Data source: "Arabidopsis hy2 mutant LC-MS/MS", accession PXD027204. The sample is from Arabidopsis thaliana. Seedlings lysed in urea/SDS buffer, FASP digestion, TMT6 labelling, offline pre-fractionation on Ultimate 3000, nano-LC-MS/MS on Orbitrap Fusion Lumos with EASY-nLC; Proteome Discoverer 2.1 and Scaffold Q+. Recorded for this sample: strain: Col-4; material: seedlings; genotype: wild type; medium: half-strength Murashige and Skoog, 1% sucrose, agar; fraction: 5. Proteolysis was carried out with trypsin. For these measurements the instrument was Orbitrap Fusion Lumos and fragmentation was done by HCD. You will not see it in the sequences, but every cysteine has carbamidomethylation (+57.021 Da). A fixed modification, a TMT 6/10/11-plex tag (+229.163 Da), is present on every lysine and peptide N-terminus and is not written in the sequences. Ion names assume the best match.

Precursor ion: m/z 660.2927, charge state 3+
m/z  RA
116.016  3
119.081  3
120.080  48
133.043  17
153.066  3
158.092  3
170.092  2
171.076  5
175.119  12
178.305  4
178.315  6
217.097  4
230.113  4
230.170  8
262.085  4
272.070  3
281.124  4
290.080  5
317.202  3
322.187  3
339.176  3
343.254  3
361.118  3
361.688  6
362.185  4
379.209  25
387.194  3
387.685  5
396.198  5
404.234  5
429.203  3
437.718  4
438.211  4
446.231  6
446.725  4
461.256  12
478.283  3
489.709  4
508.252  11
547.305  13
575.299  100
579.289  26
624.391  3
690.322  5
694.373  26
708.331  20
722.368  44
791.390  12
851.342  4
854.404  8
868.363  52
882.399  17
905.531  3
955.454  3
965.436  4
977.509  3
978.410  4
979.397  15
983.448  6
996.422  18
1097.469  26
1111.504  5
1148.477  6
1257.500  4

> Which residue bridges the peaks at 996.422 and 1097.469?
A residue mass of 101.048, that of threonine (T), matches the observed gap of 101.047.

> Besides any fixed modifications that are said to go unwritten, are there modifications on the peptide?
Modifications to report: none.

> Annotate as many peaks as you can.
- 175.12: y1 +R
- 322.19: y2 +F
- 379.21: y3 +G
- 508.25: y4 +E
- 579.29: y5 +A
- 708.33: y6 +E
- 868.36: y7 +C
- 996.42: y8 +Q
- 1097.47: y9 +T
- 1257.50: y10 +C
- 317.20: b1 +S
- 404.23: b2 +S
- 461.26: b3 +G
- 575.30: b4 +N
- 722.37: b5 +F
- 882.40: b6 +C
- 983.45: b7 +T
- 1111.50: b8 +Q
- 158.09: y1-NH3
- 362.19: y3-NH3
- 690.32: y6-H2O
- 851.34: y7-NH3
- 978.41: y8-H2O
- 979.40: y8-NH3
- 489.71: y8-H2O²⁺
- 965.44: b7-H2O
- 547.31: a4
- 694.37: a5
- 854.40: a6
- 955.45: a7
- 230.11: int(TQ)
- 262.09: int(CT)
- 272.07: int(CE-H2O)
- 290.08: int(CE)
- 361.12: int(CEA)
- 120.08: imm F
- 133.04: imm C(cam)
- 230.17: intact tag

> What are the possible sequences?
1. SSGNFCTQCEAEGFR (99%)

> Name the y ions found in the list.
y1, y2, y3, y4, y5, y6, y7, y8, y9 and y10.

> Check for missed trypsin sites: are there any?
Missed cleavages: none.